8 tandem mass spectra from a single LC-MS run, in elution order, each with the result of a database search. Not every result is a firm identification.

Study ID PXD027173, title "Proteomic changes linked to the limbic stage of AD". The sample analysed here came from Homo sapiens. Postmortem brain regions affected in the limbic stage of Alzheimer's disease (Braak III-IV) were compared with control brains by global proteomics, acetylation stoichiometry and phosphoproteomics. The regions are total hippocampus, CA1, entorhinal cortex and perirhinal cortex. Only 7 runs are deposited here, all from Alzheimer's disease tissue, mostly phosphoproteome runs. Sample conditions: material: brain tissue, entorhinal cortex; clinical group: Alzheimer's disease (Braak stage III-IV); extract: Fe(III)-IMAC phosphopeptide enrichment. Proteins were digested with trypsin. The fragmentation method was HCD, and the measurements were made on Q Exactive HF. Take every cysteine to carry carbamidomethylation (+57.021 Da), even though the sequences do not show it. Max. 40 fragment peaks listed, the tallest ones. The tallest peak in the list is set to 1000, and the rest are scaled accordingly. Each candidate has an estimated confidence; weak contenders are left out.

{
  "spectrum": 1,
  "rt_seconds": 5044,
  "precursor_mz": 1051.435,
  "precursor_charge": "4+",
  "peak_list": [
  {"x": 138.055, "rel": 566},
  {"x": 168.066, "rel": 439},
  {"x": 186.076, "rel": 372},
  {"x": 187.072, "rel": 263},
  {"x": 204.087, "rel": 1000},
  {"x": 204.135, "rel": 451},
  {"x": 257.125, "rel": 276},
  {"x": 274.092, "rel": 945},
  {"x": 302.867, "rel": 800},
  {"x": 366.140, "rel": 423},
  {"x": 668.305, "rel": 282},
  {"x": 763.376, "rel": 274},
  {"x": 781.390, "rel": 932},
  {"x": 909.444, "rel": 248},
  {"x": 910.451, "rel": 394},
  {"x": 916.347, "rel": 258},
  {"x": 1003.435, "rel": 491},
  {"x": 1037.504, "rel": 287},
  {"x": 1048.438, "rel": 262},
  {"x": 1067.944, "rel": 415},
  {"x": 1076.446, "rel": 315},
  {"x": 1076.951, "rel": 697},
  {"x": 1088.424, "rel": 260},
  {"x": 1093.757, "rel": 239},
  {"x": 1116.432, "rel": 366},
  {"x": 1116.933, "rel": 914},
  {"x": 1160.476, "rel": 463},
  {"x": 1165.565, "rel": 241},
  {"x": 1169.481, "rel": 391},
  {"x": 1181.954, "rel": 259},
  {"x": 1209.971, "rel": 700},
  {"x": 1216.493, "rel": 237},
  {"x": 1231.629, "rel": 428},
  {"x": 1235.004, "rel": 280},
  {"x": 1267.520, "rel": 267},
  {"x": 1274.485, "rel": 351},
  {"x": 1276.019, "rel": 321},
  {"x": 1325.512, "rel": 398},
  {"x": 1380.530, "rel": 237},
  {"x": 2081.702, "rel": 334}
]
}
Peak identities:
781.390 b7
1116.933 y21(2+) M+1
1160.476 y23-98(2+)
204.135 y2
1116.432 y21(2+)
1037.504 b9
668.305 b6
763.376 b7-18
916.347 y16(2+)
909.444 b8
1165.565 b10
1380.530 y26-17(2+)
Match: FTGYQAIQQQSSSETEGEGGNTADAS[Phospho]SEEEGDRVEEDGK - long shot; else FTGYQAIQQQSSSETEGEGGNTADASS[Phospho]EEEGDRVEEDGK - long shot
Too few site-determining ions to place the modification firmly.

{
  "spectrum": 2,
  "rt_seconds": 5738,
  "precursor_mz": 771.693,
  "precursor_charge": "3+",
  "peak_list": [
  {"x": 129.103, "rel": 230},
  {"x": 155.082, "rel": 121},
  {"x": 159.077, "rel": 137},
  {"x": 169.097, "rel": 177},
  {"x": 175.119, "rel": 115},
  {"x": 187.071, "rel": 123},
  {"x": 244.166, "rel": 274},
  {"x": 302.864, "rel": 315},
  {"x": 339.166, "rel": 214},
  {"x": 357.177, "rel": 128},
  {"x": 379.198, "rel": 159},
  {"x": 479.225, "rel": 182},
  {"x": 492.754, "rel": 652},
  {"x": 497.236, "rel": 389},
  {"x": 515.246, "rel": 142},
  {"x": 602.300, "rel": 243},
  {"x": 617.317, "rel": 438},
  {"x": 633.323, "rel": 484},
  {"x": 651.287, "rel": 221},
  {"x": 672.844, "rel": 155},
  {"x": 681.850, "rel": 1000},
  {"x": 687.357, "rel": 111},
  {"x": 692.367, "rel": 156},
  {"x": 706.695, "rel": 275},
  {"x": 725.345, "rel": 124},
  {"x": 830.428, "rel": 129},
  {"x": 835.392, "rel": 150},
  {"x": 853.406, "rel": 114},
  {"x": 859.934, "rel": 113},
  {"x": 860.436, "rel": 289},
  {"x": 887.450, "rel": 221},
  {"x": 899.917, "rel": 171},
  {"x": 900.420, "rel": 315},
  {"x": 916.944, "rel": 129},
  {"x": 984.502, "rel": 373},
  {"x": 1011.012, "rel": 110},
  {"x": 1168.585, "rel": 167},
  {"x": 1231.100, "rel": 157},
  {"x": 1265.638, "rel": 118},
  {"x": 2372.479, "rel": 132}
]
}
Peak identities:
681.850 y15(2+)
492.754 y11(2+)
633.323 y14(2+)
617.317 y6
497.236 b6-18
984.502 y11
900.420 y19(2+) M+1
887.450 y10
339.166 b4-18
899.917 y19(2+)
1168.585 y13
379.198 PPPS internal
672.844 y15-18(2+)
515.246 b6
159.077 b2
830.428 y9
357.177 b4
155.082 PG internal
1265.638 y14
175.119 y1
853.406 b10-98
Match: ASPTGTPGTT[Phospho]PPPSPGGGVGGAAWR - toss-up; else ASPTGTPGT[Phospho]TPPPSPGGGVGGAAWR - long shot; else ASPTGT[Phospho]PGTTPPPSPGGGVGGAAWR - long shot
Too few site-determining ions to place the modification firmly.

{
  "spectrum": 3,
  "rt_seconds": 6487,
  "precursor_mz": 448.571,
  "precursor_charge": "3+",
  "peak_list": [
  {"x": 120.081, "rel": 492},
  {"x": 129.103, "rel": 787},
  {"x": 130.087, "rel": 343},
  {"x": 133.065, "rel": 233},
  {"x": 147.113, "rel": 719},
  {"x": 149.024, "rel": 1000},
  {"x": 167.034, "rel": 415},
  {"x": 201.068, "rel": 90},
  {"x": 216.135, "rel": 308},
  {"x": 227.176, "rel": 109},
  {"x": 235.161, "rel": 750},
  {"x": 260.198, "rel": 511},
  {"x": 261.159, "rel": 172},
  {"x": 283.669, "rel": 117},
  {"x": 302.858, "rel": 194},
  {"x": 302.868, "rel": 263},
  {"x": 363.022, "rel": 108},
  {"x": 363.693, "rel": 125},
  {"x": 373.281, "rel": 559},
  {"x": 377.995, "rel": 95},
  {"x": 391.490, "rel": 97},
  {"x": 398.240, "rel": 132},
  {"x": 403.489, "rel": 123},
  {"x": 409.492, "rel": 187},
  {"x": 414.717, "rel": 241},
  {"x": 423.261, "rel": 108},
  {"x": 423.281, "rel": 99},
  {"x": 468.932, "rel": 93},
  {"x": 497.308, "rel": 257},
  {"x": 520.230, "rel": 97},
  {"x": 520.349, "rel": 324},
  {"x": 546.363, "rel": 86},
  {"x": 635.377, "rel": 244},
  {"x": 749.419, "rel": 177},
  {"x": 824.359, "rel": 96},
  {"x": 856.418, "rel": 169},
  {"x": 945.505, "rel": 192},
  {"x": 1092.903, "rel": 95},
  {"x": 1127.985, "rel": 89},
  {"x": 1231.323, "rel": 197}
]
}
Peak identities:
129.103 y1-18
147.113 y1
373.281 y3
260.198 y2
120.081 imm(F)
130.087 y1-17
520.349 y4
216.135 b2
497.308 b5-98
635.377 y5
749.419 y6
261.159 FI internal
398.240 b4-98
363.693 b7-98(2+)
227.176 II internal
824.359 b7
Match: SKIS[Phospho]VNDFIIK - very likely
Modified residues: phosphorylation on S4; Monoisotopic mass: 1342.6898 Da

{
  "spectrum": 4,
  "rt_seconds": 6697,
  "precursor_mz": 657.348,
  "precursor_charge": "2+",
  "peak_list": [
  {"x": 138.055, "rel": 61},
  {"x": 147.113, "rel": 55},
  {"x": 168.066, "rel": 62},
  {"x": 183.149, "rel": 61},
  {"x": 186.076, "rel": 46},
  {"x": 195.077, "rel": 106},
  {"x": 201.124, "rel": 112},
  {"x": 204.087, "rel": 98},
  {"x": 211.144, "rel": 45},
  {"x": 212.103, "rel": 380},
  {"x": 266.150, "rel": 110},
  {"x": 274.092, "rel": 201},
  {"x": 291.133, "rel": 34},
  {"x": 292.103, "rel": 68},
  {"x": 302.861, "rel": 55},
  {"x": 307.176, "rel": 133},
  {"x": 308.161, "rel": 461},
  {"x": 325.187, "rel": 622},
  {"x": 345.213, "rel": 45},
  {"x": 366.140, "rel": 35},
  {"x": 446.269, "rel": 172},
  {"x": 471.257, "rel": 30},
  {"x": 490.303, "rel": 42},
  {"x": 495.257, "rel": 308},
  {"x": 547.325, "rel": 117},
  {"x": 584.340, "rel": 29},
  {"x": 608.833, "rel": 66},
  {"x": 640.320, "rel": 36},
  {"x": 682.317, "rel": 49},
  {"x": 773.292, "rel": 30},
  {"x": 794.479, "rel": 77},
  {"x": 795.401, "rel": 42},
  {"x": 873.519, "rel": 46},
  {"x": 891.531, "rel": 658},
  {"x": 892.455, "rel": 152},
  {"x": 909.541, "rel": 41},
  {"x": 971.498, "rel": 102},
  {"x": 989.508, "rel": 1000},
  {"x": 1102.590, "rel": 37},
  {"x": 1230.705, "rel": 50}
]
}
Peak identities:
989.508 y9
891.531 y9-98
325.187 b3
308.161 b3-17
212.103 b2
495.257 y9(2+)
446.269 y9-98(2+)
892.455 y8
307.176 b3-18
195.077 b2-17
971.498 y9-18
794.479 y8-98
183.149 PL-28 internal
147.113 y1
682.317 y6
345.213 y3
211.144 PL internal
795.401 y7
1102.590 y10
471.257 y5-98
584.340 y6-98
Match: NPLPPILGS[Phospho]PTK - near certain
Modified residues: phosphorylation on S9; Monoisotopic mass: 1312.6792 Da

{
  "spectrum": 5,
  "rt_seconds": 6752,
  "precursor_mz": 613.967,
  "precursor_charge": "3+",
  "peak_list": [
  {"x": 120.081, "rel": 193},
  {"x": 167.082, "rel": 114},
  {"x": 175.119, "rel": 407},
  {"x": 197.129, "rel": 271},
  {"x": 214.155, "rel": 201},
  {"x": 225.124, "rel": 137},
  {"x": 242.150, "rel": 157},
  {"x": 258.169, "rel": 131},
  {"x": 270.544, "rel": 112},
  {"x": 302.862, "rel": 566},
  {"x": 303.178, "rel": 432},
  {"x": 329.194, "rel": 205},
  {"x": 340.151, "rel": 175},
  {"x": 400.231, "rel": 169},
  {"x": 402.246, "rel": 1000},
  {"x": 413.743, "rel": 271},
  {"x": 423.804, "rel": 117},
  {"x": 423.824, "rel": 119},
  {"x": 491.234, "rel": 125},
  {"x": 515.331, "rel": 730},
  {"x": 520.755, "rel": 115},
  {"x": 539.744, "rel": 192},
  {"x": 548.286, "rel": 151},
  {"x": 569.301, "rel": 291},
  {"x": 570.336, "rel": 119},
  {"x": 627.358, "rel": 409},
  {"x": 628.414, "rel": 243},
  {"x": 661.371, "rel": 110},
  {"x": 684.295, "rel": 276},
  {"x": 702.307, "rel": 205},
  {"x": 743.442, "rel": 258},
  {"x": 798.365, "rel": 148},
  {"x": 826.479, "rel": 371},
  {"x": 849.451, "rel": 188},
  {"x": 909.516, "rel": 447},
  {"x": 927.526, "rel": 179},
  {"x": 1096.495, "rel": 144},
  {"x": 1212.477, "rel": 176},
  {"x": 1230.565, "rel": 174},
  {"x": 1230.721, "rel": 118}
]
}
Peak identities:
402.246 y3
515.331 y4
303.178 y2
175.119 y1
826.479 y7-98
684.295 b7-18
413.743 y7-98(2+)
743.442 y6
628.414 y5
702.307 b7
214.155 a2
927.526 y8-98
1212.477 b11
340.151 b3-17
242.150 b2
798.365 b8-17
225.124 b2-17
258.169 y4(2+)
Match: QIDSGSNLTT[Phospho]DLIVQR - near certain
Modified residues: phosphorylation on T10; Monoisotopic mass: 1838.8775 Da

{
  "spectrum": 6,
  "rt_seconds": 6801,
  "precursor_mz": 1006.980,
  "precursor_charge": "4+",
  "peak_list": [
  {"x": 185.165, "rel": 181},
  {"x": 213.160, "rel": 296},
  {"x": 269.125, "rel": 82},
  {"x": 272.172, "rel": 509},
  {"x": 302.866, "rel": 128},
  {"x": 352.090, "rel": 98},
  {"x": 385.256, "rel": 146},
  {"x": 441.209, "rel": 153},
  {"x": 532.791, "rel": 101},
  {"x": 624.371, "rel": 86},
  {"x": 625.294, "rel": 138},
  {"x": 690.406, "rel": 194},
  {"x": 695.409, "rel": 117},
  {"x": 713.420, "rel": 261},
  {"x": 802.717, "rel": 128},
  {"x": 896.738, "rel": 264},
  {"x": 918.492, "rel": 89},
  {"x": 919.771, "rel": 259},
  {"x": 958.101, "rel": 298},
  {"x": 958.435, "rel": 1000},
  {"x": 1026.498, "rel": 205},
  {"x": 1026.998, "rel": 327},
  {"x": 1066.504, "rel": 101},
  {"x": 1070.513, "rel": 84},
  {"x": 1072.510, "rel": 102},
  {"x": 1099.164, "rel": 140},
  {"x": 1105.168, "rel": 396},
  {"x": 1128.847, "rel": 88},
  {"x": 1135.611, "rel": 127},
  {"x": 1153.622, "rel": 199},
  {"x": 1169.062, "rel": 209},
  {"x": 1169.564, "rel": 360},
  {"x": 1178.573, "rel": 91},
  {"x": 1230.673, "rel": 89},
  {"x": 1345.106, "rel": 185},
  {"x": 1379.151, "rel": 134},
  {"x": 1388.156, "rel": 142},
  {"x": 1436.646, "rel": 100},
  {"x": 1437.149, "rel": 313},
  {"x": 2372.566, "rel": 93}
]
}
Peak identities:
272.172 y2
1169.564 y22(2+) M+1
1026.998 y19(2+) M+1
1437.149 y27(2+) M+1
958.101 y27(3+)
213.160 b2
896.738 y25(3+)
713.420 b8
1169.062 y22(2+)
1026.498 y19(2+)
1153.622 b13
690.406 y6
185.165 a2
441.209 PGNTA internal
385.256 y3
1135.611 b13-18
695.409 b8-18
1436.646 y27(2+)
352.090 PSS[Phospho] internal
1178.573 y10
918.492 y8
624.371 b7-18
269.125 PGN internal
Match: IVVGSSVAPGNTAPSPSS[Phospho]PTSPTSDATTSLEMNNPHAIPR - toss-up; else IVVGSSVAPGNTAPS[Phospho]PSSPTSPTSDATTSLEMNNPHAIPR - long shot; else IVVGSSVAPGNTAPSPS[Phospho]SPTSPTSDATTSLEMNNPHAIPR - long shot
Too few site-determining ions to place the modification firmly.

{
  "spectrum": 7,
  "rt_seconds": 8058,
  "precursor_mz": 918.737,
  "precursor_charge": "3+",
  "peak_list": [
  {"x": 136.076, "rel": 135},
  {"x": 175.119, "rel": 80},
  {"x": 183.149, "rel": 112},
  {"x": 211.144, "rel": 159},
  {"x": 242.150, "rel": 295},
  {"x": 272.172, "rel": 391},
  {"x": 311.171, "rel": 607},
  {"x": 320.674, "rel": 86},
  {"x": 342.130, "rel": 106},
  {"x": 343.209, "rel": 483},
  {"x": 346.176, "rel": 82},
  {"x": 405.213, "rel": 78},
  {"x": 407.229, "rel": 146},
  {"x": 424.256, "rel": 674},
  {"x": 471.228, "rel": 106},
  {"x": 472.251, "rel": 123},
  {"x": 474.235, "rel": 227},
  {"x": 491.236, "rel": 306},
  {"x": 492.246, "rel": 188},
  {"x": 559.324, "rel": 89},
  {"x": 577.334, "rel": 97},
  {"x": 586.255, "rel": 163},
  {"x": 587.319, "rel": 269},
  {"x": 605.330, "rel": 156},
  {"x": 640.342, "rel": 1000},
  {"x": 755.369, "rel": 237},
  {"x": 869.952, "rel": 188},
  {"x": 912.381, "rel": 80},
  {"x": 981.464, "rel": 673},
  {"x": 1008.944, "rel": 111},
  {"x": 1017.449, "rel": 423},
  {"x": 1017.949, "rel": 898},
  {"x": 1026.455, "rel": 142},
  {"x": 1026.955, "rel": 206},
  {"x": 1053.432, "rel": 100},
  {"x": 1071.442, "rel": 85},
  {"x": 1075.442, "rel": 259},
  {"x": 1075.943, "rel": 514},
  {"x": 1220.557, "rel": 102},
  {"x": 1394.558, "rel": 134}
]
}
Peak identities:
640.342 y6
981.464 y9
1075.943 y21(2+) M+1
343.209 y3
272.172 y2
491.236 y9(2+)
242.150 b3
587.319 b6-18
1075.442 y21(2+)
755.369 y7
474.235 b5-18
1026.955 y21-98(2+) M+1
492.246 b5
586.255 PIMED internal
211.144 IP internal
605.330 b6
1026.455 y21-98(2+)
136.076 imm(Y)
472.251 y4
183.149 IP-28 internal
471.228 PIME internal
342.130 PED internal
577.334 a6
320.674 y6(2+)
175.119 y1
405.213 b4
Match: GAIYSIPIMEDGGGGSST[Phospho]PEDPAEAPR - long shot; else GAIYSIPIMEDGGGGS[Phospho]STPEDPAEAPR - long shot; else GAIYSIPIMEDGGGGSS[Phospho]TPEDPAEAPR - long shot
Too few site-determining ions to place the modification firmly.

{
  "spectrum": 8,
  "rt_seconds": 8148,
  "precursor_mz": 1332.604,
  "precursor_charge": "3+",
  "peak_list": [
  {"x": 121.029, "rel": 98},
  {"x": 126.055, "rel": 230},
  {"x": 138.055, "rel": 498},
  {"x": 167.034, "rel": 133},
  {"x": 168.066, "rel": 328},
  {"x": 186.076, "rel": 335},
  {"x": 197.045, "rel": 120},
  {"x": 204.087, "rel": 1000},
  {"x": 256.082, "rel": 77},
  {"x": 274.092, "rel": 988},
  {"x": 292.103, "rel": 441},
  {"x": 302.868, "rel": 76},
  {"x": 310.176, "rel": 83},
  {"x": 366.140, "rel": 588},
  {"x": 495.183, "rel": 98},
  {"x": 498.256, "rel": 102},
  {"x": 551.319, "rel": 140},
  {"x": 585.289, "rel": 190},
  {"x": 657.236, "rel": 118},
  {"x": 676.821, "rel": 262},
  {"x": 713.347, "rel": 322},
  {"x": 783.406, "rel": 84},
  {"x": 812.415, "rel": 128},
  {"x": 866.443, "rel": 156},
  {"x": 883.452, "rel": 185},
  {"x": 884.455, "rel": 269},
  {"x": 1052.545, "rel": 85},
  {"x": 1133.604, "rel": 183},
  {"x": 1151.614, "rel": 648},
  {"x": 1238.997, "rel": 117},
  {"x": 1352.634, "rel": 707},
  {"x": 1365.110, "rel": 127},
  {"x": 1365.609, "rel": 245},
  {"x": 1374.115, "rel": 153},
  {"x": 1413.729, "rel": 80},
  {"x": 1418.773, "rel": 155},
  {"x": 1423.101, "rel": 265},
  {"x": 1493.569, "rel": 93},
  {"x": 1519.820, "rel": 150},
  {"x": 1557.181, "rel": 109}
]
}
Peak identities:
1352.634 y12
1151.614 b12
713.347 y6
884.455 b9
1423.101 y26(2+)
676.821 y12(2+)
585.289 y5
883.452 y8
1133.604 b12-18
866.443 b9-18
1418.773 b15
1374.115 y26-98(2+)
1519.820 b16
551.319 b6
812.415 y7
1238.997 y22(2+)
498.256 y4
1052.545 b11
783.406 b8
310.176 y2
Match: GPSPLVTMTPAVPAVTPVDEESS[Phospho]DGEPDQEAVQSSTYK - toss-up; else GPSPLVTMTPAVPAVTPVDEES[Phospho]SDGEPDQEAVQSSTYK - toss-up
Too few site-determining ions to place the modification firmly.